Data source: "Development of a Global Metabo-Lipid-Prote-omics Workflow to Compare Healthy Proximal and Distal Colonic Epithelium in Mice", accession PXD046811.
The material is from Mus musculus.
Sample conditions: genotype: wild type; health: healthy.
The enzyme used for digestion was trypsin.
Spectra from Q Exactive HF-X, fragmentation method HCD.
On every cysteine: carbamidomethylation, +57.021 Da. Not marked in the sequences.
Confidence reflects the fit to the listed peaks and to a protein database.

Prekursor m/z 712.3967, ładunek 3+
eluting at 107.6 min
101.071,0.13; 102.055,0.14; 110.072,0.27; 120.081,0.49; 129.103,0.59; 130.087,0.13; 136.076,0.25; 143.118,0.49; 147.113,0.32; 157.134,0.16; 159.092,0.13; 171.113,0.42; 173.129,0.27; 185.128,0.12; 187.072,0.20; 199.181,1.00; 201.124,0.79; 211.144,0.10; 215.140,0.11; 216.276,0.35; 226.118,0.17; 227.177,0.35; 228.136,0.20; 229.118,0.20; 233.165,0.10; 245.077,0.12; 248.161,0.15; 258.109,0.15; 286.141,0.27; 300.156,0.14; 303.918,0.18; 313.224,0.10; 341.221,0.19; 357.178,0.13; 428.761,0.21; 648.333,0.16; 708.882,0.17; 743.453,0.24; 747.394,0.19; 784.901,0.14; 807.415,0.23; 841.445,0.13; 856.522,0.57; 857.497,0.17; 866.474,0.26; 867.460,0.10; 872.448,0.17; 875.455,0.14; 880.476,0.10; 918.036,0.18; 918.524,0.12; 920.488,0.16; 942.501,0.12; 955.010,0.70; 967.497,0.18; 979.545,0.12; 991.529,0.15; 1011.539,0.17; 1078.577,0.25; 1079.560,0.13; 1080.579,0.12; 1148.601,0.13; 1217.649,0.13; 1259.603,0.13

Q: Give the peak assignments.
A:
147.113	y1 +K
248.161	y2 +T
880.476	y8
967.497	y9 +S
1080.579	y10 +L
1217.649	y11 +H
784.901	y14++ +STY
841.445	y15++ +L
955.010	y18++ +GGL
1011.539	y19++ +L
227.177	b2 +IL
341.221	b4 +GG
918.524	b9
129.103	y1-H2O
130.087	y1-NH3
199.181	a2
313.224	a4
228.136	int LGG
110.072	imm. H
120.081	imm. F
136.076	imm. Y

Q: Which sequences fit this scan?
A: ILGGLLSTYHLSGDSLFLTK (prob. 99%)

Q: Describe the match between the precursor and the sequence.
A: Compared with the calculated m/z (712.3964), the error amounts to +0.4 ppm.

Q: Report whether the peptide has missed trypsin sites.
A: No.

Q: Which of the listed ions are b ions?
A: b2, b4 and b9.

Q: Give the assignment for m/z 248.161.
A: m/z 248.161 is due to y2, that is, the last 2 residues (TK), charge 1+.